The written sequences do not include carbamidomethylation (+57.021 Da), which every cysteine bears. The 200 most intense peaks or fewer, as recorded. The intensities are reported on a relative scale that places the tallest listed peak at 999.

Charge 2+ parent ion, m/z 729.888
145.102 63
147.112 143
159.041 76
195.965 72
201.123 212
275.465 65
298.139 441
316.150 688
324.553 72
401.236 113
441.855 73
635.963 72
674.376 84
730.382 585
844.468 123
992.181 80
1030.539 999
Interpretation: LSDIGEGIAEVQ[Deamidated]VK, 80%
Observed mass: 1457.761 Da
Ions assigned:
mz,ion
147.112,y1
201.123,b2
298.139,b3-H2O
316.150,b3
674.376,y6
844.468,y8
1030.539,y10

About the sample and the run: The analysed material came from Caenorhabditis elegans. Conditions of this sample: material: whole worm lysate, RNA bait pulldown; time: gravid adult; medium: NGM plates with E. coli HB101. Digestion: trypsin. Tandem mass spectra were obtained on Q Exactive. Multiply charged fragments may be listed at their singly charged m/z, since the data were charge-deconvoluted.